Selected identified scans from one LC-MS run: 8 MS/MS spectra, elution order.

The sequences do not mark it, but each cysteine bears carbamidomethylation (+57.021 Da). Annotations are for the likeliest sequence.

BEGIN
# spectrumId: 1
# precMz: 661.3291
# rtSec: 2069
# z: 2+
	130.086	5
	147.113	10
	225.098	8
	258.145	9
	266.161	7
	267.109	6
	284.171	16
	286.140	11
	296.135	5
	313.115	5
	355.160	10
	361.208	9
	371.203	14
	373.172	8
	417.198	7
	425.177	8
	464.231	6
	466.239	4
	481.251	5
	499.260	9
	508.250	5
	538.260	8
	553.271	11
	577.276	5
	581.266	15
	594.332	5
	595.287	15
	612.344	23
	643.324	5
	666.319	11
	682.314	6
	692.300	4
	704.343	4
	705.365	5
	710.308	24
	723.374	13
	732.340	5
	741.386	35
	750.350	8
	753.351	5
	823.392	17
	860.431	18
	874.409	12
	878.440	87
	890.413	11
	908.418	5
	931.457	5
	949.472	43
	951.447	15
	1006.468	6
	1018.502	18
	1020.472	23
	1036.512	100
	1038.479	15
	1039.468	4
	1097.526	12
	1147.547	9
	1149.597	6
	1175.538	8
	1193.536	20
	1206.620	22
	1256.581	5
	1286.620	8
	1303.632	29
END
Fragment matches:
147.113  y1 +K
284.171  y2 +H
371.203  y3 +S
499.260  y4 +Q
612.344  y5 +L
741.386  y6 +E
878.440  y7 +H
949.472  y8 +A
1036.512  y9 +S
1149.597  y10 +I
1206.620  y11 +G
286.140  b3 +DGI
373.172  b4 +S
581.266  b6 +AH
710.308  b7 +E
823.392  b8 +L
951.447  b9 +Q
1038.479  b10 +S
1175.538  b11 +H
130.086  y1-17
266.161  y2-18
481.251  y4-18
594.332  y5-18
723.374  y6-18
860.431  y7-18
466.239  y8-18(2+)
1018.502  y9-18
355.160  b4-18
692.300  b7-18
1020.472  b10-18
258.145  a3
553.271  a6
682.314  a7
1147.547  a11
225.098  internal SH
267.109  internal HE
296.135  internal SAH
425.177  internal SAHE
508.250  internal HELQ
Ranking:
1. DGISAHELQSHK	secure, 99%
Calculated monoisotopic mass: 1320.6422 Da | Intensity explained: 75% | Cleavages seen: 11 of 11

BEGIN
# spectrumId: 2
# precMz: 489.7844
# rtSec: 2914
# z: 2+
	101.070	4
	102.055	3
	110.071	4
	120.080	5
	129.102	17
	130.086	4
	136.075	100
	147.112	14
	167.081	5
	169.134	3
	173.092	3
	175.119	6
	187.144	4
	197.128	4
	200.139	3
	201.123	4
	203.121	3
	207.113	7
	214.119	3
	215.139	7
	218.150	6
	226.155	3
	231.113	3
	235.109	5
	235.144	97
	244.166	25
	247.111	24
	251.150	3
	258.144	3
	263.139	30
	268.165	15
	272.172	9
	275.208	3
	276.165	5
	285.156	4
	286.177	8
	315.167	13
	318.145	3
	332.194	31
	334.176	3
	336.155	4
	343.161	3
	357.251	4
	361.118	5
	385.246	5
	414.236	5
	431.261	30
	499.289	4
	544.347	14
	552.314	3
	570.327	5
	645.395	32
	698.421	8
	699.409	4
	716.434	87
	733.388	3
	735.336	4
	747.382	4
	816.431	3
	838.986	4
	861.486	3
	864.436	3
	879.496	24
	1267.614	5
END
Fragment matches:
147.112  y1 +K
218.150  y2 +A
332.194  y3 +N
431.261  y4 +V
544.347  y5 +I
645.395  y6 +T
716.434  y7 +A
879.496  y8 +Y
263.139  b2 +VY
334.176  b3 +A
129.102  y1-18
130.086  y1-17
200.139  y2-18
201.123  y2-17
315.167  y3-17
414.236  y4-17
698.421  y7-18
699.409  y7-17
861.486  y8-18
235.144  a2
173.092  internal AT
187.144  internal TI-28
197.128  internal TI-18
207.113  internal YA-28
214.119  internal VN
215.139  internal TI
235.109  internal YA
268.165  internal ATI-18
285.156  internal VNA
286.177  internal ATI
318.145  internal YAT-18
336.155  internal YAT
385.246  internal ATIV
136.075  immonium Y
Ranking:
1. VYATIVNAK	secure, 99%
Calculated monoisotopic mass: 977.5546 Da | Intensity explained: 79% | Cleavages seen: 8 of 8

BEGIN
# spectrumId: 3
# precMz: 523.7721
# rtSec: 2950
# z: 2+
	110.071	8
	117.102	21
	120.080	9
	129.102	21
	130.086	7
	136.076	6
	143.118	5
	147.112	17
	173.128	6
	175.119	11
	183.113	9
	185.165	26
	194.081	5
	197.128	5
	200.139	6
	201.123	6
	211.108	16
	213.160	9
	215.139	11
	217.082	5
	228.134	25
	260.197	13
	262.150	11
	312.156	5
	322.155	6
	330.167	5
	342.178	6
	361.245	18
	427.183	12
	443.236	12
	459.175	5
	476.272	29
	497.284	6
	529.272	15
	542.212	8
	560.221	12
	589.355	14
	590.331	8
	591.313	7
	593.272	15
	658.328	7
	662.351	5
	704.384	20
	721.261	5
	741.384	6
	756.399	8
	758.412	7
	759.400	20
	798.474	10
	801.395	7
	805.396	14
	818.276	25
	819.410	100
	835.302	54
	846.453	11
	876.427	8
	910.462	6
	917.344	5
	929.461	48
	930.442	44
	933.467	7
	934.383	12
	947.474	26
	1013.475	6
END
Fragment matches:
147.112  y1 +K
260.197  y2 +L
361.245  y3 +T
476.272  y4 +D
589.355  y5 +I
704.384  y6 +D
819.410  y7 +D
947.474  y8 +Q
228.134  b2 +VQ
129.102  y1-18
130.086  y1-17
801.395  y7-18
929.461  y8-18
930.442  y8-17
211.108  b2-17
200.139  a2
197.128  internal TL-18
215.139  internal TL
217.082  internal DT
312.156  internal IDT-18
330.167  internal IDT
459.175  internal DDID
Ranking:
1. VQDDIDTLK	secure, 99%
Calculated monoisotopic mass: 1045.5292 Da | Intensity explained: 50% | Cleavages seen: 8 of 8

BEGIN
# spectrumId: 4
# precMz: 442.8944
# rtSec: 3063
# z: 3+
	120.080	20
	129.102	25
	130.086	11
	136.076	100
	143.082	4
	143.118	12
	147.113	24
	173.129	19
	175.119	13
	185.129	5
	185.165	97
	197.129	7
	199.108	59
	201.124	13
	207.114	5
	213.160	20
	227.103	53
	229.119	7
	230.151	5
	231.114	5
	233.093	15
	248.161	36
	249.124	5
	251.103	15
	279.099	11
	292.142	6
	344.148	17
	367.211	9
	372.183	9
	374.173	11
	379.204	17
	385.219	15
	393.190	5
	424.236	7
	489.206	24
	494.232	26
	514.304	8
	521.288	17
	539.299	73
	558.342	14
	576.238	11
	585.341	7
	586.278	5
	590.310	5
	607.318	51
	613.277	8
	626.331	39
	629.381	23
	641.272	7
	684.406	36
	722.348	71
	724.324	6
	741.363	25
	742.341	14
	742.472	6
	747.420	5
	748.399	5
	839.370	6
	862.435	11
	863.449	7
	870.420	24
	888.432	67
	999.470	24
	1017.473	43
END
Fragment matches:
147.113  y1 +K
248.161  y2 +T
385.219  y3 +H
539.299  y5 +PG
626.331  y6 +S
741.363  y7 +D
888.432  y8 +F
1017.473  y9 +E
372.183  y10(3+) +P
213.160  b2 +VI
129.102  y1-18
130.086  y1-17
230.151  y2-18
367.211  y3-18
424.236  y4-18
521.288  y5-18
724.324  y7-17
870.420  y8-18
999.470  y9-18
185.165  a2
199.108  internal PE-28
227.103  internal PE
292.142  internal PGH
374.173  internal PEF
393.190  internal PGHT
489.206  internal PEFD
576.238  internal PEFDS
120.080  immonium F
Ranking:
1. VIPEFDSPGHTK	secure, 99%
Calculated monoisotopic mass: 1325.6616 Da | Intensity explained: 57% | Cleavages seen: 9 of 11
Another precursor seems to contribute: YDIDMTK/2 at m/z 443.20, with b2 279.099, y3 379.204, y4 494.232, y5 607.318, y6 722.348

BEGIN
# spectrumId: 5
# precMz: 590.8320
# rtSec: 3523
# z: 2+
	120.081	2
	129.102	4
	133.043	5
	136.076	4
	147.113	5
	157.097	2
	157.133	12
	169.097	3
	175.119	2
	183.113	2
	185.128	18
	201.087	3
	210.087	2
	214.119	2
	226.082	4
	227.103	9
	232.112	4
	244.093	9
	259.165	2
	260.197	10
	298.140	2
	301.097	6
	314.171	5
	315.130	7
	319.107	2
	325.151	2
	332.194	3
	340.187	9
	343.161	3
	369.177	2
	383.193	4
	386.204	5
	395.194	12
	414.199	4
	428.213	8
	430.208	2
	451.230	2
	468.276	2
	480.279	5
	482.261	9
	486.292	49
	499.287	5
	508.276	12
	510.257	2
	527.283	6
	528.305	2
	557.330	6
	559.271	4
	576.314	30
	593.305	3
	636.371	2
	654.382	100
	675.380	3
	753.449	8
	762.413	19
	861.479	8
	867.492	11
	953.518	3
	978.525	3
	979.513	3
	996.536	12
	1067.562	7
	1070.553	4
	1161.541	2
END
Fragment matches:
147.113  y1 +K
260.197  y2 +I
486.292  y4 +PE
557.330  y5 +A
654.382  y6 +P
753.449  y7 +V
867.492  y8 +N
996.536  y9 +E
185.128  b2 +LA
314.171  b3 +E
428.213  b4 +N
527.283  b5 +V
129.102  y1-18
636.371  y6-18
978.525  y9-18
979.513  y9-17
510.257  b5-17
157.133  a2
499.287  a5
169.097  internal PA
201.087  internal AE
214.119  internal NV
226.082  internal EN-18
227.103  internal PE
244.093  internal EN
298.140  internal APE
315.130  internal AEN
325.151  internal ENV-18
340.187  internal PEI
343.161  internal ENV
395.194  internal PAPE
414.199  internal AENV
508.276  internal PAPEI
Ranking:
1. LAENVPAPEIK	secure, 99%
Calculated monoisotopic mass: 1179.6499 Da | Intensity explained: 69% | Cleavages seen: 8 of 10

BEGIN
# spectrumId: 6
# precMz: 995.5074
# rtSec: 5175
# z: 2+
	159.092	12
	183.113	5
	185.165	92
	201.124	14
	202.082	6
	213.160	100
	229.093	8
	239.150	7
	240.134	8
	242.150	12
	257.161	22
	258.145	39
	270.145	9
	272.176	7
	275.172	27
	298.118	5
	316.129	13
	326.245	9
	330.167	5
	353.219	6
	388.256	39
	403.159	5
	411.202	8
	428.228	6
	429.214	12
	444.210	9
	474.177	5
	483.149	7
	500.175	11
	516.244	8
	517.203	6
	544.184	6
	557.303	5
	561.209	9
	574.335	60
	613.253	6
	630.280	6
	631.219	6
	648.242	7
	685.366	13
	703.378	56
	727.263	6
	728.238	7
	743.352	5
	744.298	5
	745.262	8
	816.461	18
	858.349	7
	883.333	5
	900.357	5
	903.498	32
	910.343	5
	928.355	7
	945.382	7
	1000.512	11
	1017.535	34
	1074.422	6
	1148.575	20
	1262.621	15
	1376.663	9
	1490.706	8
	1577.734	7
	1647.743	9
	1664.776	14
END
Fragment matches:
275.172  y2 +QK
388.256  y3 +L
574.335  y4 +W
703.378  y5 +E
816.461  y6 +I
903.498  y7 +S
1017.535  y8 +N
1148.575  y9 +M
1262.621  y10 +N
1376.663  y11 +N
1490.706  y12 +N
1577.734  y13 +S
1664.776  y14 +S
213.160  b2 +IV
326.245  b3 +I
257.161  y2-18
258.145  y2-17
557.303  y4-17
685.366  y5-18
1000.512  y8-17
1647.743  y14-17
185.165  a2
183.113  internal IS-18
201.124  internal IS
202.082  internal SN
229.093  internal NN
242.150  internal LQ
298.118  internal EW-18
316.129  internal EW
330.167  internal SIE
403.159  internal SSNN
411.202  internal IEW-18
428.228  internal WLQ
429.214  internal IEW
444.210  internal NSIE
474.177  internal NNNM
516.244  internal SIEW
159.092  immonium W
Ranking:
1. IVISSNNNMNSIEWLQK	secure, 99%
Calculated monoisotopic mass: 1988.9990 Da | Intensity explained: 82% | Cleavages seen: 14 of 16

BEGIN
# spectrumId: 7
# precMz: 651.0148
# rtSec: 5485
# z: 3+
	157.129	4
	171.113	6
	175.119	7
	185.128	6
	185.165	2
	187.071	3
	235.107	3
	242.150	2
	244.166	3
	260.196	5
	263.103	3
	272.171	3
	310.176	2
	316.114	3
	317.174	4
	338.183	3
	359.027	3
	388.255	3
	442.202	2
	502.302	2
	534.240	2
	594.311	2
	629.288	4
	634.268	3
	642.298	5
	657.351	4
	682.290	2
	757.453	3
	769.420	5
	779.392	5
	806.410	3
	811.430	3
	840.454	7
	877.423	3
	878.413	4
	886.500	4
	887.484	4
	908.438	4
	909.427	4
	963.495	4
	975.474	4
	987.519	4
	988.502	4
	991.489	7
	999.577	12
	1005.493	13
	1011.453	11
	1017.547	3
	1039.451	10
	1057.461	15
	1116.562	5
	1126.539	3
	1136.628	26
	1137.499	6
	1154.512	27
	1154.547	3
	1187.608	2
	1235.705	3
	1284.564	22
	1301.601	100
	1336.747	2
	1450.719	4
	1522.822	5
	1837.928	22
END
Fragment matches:
260.196  y2 +LK
388.255  y3 +Q
757.453  y6 +QLQ
886.500  y7 +E
999.577  y8 +L
1136.628  y9 +H
1235.705  y10 +V
1336.747  y11 +T
1522.822  y12 +W
594.311  y14(3+) +EE
1837.928  y15 +G
171.113  b2 +IG
Ranking:
1. IGEEWTVHLEQLQQLK	secure, 99%
Calculated monoisotopic mass: 1950.0211 Da | Intensity explained: 20% | Cleavages seen: 11 of 15

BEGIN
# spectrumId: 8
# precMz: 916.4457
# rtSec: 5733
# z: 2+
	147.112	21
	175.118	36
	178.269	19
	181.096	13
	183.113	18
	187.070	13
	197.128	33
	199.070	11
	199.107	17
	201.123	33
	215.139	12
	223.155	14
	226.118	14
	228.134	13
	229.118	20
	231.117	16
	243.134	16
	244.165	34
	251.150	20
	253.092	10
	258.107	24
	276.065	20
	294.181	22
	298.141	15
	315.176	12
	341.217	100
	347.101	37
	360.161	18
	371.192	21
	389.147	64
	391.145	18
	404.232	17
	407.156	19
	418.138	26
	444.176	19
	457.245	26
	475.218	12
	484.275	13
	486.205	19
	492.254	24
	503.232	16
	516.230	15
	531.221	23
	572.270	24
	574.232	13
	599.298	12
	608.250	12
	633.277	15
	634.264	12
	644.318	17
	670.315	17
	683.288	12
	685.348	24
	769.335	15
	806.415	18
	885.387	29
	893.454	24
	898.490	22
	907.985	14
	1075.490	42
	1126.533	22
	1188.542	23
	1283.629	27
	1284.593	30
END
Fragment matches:
147.112  y1 +K
294.181  y2 +F
457.245  y3 +Y
572.270  y4 +D
685.348  y5 +I
1075.490  y9
389.147  b3 +LCD
531.221  b5 +AA
1283.629  y11-18
258.107  internal DAA
347.101  internal CDA
371.192  internal DAAL
391.145  internal SSSE
418.138  internal CDAA
Ranking:
1. LCDAALLSSSEIDYFK	secure, 98%
Calculated monoisotopic mass: 1830.8710 Da | Intensity explained: 29% | Cleavages seen: 8 of 15

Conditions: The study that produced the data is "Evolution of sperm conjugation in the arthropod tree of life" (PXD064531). Spermatostyles microdissected from seminal vesicles, sperm removed, solubilised in Laemmli buffer, separated by SDS-PAGE into 4 slices, in-gel trypsin digestion; nanoLC C18 90 min gradient on Orbitrap Fusion Lumos, data-dependent top-20 CID MS/MS. Sample conditions: organism: Cuerna striata; material: spermatostyles (pooled from several males); extract: SDS-PAGE gel slice, in-gel tryptic digest; fraction: gel slice 2. Protease used: trypsin. Tandem mass spectra were obtained on Orbitrap Fusion Lumos.